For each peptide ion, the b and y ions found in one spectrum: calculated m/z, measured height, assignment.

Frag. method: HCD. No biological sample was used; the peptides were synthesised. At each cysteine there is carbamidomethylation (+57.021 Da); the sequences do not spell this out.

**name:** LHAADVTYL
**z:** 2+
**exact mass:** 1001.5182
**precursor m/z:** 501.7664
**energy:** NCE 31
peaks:
132.102  100.0 "y1"
251.150  67.7 "b2"
295.165  93.6 "y2"
322.187  56.4 "b3"
393.224  29.0 "b4"
508.251  75.8 "b5"
607.320  77.4 "b6"
708.367  82.3 "b7"
871.431  19.4 "b8"

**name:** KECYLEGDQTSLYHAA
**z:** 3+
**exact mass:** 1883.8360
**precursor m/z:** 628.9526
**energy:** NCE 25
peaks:
161.092  9.4 "y2"
258.145  7.3 "b2"
298.151  20.8 "y3"
347.665  7.3 "b5^2+"
381.693  9.4 "y7^2+"
412.186  14.6 "b6^2+"
418.175  12.5 "b3"
445.722  7.3 "y8^2+"
461.214  49.0 "y4"
562.240  8.3 "b9^2+"
574.298  37.5 "y5"
581.239  37.5 "b4"
612.764  32.3 "b10^2+"
661.330  100.0 "y6"
694.323  65.6 "b5"
762.378  70.8 "y7"
823.365  45.8 "b6"
880.387  13.5 "b7"
890.437  15.6 "y8"
995.414  30.2 "b8"
1062.485  13.5 "y10"
1123.472  15.6 "b9"

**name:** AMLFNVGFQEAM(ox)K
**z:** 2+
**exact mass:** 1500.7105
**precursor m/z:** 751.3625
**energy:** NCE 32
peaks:
147.113  17.0 "y1"
203.085  83.0 "b2"
294.148  17.0 "y2"
316.169  46.0 "b3"
365.185  18.0 "y3"
463.237  5.0 "b4"
494.228  17.0 "y4"
577.280  3.0 "b5"
622.286  14.0 "y5"
676.349  9.0 "b6"
769.355  13.0 "y6"
826.376  100.0 "y7"
925.445  25.0 "y8"
1039.488  39.0 "y9"
1186.556  25.0 "y10"
1299.640  9.0 "y11"

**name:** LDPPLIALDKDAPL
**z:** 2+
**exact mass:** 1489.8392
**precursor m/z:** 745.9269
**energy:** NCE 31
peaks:
229.118  1.0 "b2"
229.155  34.0 "y2"
300.192  2.0 "y3"
423.224  2.0 "b4"
536.308  2.0 "b5"
583.345  4.0 "y11^2+"
631.871  100.0 "y12^2+"
649.392  4.0 "b6"
658.341  2.0 "y6"
720.429  4.0 "b7"
771.425  3.0 "y7"
833.513  1.0 "b8"
842.462  6.0 "y8"
955.546  4.0 "y9"
1068.630  2.0 "y10"
1165.683  5.0 "y11"
1262.699  5.0 "b12"

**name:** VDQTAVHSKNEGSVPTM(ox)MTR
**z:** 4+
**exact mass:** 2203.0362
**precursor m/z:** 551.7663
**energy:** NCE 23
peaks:
215.103  11.6 "b2"
343.161  4.7 "b3"
376.675  100.0 "y6^2+"
407.207  9.3 "y3"
426.209  4.7 "y7^2+"
451.885  4.7 "b13^3+"
484.907  9.3 "b14^3+"
517.258  2.3 "b15^3+"
554.242  11.6 "y4"
605.297  2.3 "b11^2+"
621.301  4.7 "y17^3+"
633.807  2.3 "b12^2+"
655.290  9.3 "y5"
663.988  9.3 "y18^3+"
677.323  27.9 "b13^2+"
702.330  23.3 "y19^3+"
726.857  30.2 "b14^2+"
752.343  51.2 "y6"

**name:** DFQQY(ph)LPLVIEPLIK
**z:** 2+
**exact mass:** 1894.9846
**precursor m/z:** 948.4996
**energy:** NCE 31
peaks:
147.113  3.0 "y1"
260.197  10.0 "y2"
263.103  10.0 "b2"
373.281  2.0 "y3"
391.161  12.0 "b3"
470.334  70.0 "y4"
519.220  11.0 "b4"
599.376  23.0 "y5"
712.460  25.0 "y6"
762.249  28.0 "b5"
811.529  18.0 "y7"
875.333  10.0 "b6"
924.613  3.0 "y8"
1021.666  100.0 "y9"
1134.750  22.0 "y10"
1377.779  16.0 "y11"
1505.838  2.0 "y12"

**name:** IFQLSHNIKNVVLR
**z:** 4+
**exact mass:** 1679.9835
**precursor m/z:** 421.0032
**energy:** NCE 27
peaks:
175.119  9.0 "y1"
261.160  9.0 "b2"
288.203  14.0 "y2"
364.742  7.0 "y6^2+"
364.893  4.0 "y9^3+"
387.271  26.0 "y3"
389.218  5.0 "b3"
393.903  4.0 "y10^3+"
431.598  4.0 "y11^3+"
474.284  8.0 "y12^3+"
478.306  10.0 "y8^2+"
486.340  18.0 "y4"
523.307  60.0 "y13^3+"
546.835  22.0 "y9^2+"
590.352  48.0 "y10^2+"
600.383  45.0 "y5"
646.893  100.0 "y11^2+"
710.923  14.0 "y12^2+"
728.478  13.0 "y6"
840.436  5.0 "b7"
841.562  4.0 "y7"
955.605  6.0 "y8"

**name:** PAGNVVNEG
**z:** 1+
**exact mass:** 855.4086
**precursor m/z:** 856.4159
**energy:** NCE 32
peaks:
169.097  12.0 "b2"
226.119  15.0 "b3"
319.125  5.0 "y3"
340.162  89.0 "b4"
418.193  2.0 "y4"
439.230  100.0 "b5"
538.298  35.0 "b6"
652.341  8.0 "b7"
781.384  10.0 "b8"

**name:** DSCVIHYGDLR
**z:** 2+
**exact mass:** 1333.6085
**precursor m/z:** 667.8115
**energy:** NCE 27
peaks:
175.119  12.0 "y1"
288.203  100.0 "y2"
363.097  22.0 "b3"
380.690  11.0 "y6^2+"
437.233  5.0 "y7^2+"
460.251  19.0 "y4"
462.165  25.0 "b4"
486.767  4.0 "y8^2+"
566.782  16.0 "y9^2+"
575.249  6.0 "b5"
610.298  22.0 "y10^2+"
623.315  27.0 "y5"
712.308  21.0 "b6"
760.374  65.0 "y6"
873.458  31.0 "y7"
875.372  11.0 "b7"
972.526  14.0 "y8"
1047.420  53.0 "b9"

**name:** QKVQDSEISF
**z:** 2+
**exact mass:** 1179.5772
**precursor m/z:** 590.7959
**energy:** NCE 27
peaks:
166.086  100.0 "y1"
253.118  62.8 "y2"
356.229  3.5 "b3"
366.202  2.3 "y3"
408.198  4.7 "b7^2+"
464.740  3.5 "b8^2+"
484.288  2.3 "b4"
508.256  8.1 "b9^2+"
599.315  3.5 "b5"
815.389  25.6 "b7"
928.473  20.9 "b8"
1015.505  41.9 "b9"

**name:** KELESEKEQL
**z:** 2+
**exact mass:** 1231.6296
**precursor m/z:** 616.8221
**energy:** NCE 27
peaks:
132.102  5.0 "y1"
258.145  22.0 "b2"
260.160  24.0 "y2"
371.229  25.0 "b3"
389.203  6.0 "y3"
487.245  10.0 "b8^2+"
500.271  36.0 "b4"
517.298  17.0 "y4"
551.275  100.0 "b9^2+"
587.304  11.0 "b5"
646.341  9.0 "y5"
716.346  57.0 "b6"
733.373  58.0 "y6"
844.441  39.0 "b7"
862.415  40.0 "y7"
973.484  49.0 "b8"
975.499  94.0 "y8"
1104.542  75.0 "y9"

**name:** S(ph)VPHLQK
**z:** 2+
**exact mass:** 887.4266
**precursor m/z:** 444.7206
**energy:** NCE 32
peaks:
147.113  14.0 "y1"
263.161  7.0 "y4^2+"
267.074  2.0 "b2"
275.171  5.0 "y2"
311.687  100.0 "y5^2+"
361.221  1.0 "y6^2+"
388.255  19.0 "y3"
525.314  21.0 "y4"
622.367  85.0 "y5"
721.436  1.0 "y6"